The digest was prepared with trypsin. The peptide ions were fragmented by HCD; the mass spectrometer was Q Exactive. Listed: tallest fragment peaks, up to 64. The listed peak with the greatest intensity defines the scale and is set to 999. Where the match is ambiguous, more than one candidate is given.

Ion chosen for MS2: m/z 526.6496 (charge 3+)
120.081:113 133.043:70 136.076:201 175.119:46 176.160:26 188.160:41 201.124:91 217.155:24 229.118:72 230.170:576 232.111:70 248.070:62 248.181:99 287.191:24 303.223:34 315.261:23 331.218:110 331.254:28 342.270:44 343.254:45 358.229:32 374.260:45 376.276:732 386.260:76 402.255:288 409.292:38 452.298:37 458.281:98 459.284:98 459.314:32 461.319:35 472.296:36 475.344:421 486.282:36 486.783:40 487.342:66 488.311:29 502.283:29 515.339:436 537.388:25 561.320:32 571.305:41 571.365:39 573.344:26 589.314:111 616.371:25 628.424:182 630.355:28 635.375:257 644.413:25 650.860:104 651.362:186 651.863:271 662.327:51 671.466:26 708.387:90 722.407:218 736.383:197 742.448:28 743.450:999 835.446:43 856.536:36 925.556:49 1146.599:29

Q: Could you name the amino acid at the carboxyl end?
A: Lysine (K).

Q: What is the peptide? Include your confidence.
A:
* [TMT6plex]-TALLDISC[Carbamidomethyl]VK[TMT6plex] - near certain, 99%

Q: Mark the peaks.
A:
y(1)	376.276
y(2)	475.344
y(3)	635.375
y(4)	722.407
b(1)	331.218
b(2)	402.255
b(3)	515.339
b(4)	628.424
b(5)	743.450
b(6)	856.536
b(7)-H2O	925.556
a(1)	303.223
a(2)	374.260
a(3)	487.342
int IS	201.124
int LD	229.118
int SC[Carbamidomethyl]	248.070
C(cam) immonium	133.043
whole tag	230.170